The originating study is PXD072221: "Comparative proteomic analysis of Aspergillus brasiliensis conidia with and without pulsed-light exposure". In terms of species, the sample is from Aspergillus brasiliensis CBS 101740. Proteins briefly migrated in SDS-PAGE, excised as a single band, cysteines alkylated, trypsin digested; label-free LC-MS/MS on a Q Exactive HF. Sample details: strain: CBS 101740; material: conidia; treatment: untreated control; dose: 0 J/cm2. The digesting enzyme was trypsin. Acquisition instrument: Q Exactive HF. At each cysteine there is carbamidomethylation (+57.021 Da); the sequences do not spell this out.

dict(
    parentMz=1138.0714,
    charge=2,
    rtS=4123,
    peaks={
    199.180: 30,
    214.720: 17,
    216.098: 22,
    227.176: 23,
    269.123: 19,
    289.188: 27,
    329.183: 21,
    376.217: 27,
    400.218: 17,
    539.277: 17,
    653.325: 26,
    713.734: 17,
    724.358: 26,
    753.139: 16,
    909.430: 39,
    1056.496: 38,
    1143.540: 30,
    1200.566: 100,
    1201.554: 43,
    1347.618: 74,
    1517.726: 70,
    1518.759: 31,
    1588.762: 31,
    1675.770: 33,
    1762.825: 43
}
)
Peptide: IINTASSAGLFGSFGQANYSAAK (0.99)
Modifications: none
Mass error: +0.1 ppm
Share of listed intensity explained: 81%
Source protein: Peroxisomal hydratase-dehydrogenase-epimerase (ASPBRDRAFT_36029, A0A1L9UYQ0)
Residues: 145-167
Protein's organism: Aspergillus brasiliensis
Measured neutral mass: 2274.128 Da
Annotation:
199.180 → a2
216.098 → internal NT
227.176 → b2
289.188 → y3
376.217 → y4
400.218 → internal INTA
539.277 → y5
653.325 → y6
724.358 → y7
909.430 → y9
1056.496 → y10
1143.540 → y11
1200.566 → y12
1347.618 → y13
1517.726 → y15
1588.762 → y16
1675.770 → y17
1762.825 → y18